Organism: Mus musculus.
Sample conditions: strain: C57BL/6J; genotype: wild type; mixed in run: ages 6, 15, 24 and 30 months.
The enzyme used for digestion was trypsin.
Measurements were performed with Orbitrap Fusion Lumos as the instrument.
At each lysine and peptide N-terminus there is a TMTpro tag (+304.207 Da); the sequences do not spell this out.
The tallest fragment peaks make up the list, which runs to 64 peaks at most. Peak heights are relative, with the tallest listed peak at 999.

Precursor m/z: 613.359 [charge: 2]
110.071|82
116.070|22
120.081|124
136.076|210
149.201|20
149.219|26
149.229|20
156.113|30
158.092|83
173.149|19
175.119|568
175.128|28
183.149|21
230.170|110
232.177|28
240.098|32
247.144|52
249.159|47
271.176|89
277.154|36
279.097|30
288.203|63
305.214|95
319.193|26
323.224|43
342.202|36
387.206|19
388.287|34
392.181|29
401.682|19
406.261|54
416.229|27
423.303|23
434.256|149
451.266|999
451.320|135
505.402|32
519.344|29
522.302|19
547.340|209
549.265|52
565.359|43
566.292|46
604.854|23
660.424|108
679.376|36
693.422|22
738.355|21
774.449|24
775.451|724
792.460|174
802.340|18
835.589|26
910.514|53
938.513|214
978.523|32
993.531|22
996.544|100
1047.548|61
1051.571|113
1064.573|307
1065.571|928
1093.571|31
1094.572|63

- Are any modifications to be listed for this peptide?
  No.

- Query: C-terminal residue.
  Arginine (R).

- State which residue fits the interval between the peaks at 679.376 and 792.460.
  Gap: 113.084 | Match: leucine or isoleucine (L/I) | Residue mass: 113.084

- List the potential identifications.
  {"ELIDYLR": "secure, 99%"}

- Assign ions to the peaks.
  y1 +R (175.119), y2 +L (288.203), y3 +Y (451.266), y4 +D (566.292), y5 +I (679.376), y6 +L (792.460), b1 +E (434.256), b2 +L (547.340), b3 +I (660.424), b4 +D (775.451), b5 +Y (938.513), y1-17 (158.092), y2-17 (271.176), y4-17 (549.265), y6-18 (774.449), a1 (406.261), a2 (519.344), a5 (910.514), internal-YL-28 (249.159), internal-YL (277.154), internal-DY (279.097), internal-LID (342.202), internal-IDY (392.181), imm(Y) (136.076), cleaved tag (305.214)

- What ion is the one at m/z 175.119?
  m/z 175.119 represents y1, namely the last residue (R), charge 1+.

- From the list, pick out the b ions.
  b1, b2, b3, b4 and b5.

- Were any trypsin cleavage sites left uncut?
  The peptide contains none.

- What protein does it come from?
  Serine palmitoyltransferase 2 (Sptlc2, P97363), residues 391 to 397 (shared; other genes: 1).